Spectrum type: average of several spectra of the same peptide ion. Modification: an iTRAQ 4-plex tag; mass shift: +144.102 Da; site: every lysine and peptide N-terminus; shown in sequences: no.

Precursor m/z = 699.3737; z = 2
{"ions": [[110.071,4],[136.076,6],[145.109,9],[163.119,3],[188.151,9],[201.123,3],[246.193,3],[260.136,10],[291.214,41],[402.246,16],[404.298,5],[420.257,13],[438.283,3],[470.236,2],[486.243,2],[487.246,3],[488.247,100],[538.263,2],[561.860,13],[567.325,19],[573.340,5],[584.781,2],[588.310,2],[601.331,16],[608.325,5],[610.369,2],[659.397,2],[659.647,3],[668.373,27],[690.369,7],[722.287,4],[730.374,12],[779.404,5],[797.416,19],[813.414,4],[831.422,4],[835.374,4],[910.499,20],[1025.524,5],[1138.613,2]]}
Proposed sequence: DLDIETFEK (0.99)
Modified residues: only the fixed ones
Chemical formula: C57[13C]6H100N12[15N]2O21
Monoisotopic mass: 1396.7329 Da
Cleavages seen: 8 of 8
Residues the ladder does not order: none
Explained peaks:
488.25: b(3)
291.21: y(1)
668.37: y(4)
910.50: y(6)
567.33: y(3)
797.42: y(5)
601.33: b(4)
402.25: y(2)-H2O
420.26: y(2)
730.37: b(5)
260.14: b(1)
145.11: tag ion
690.37: precursor-H2O²⁺
779.40: y(5)-H2O
1025.52: y(7)
573.34: a(4)
813.41: b(6)-H2O
831.42: b(6)
1138.61: y(8)
470.24: b(3)-H2O

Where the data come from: The biological material was derived from Plasmodium falciparum. Ions fragmented via HCD.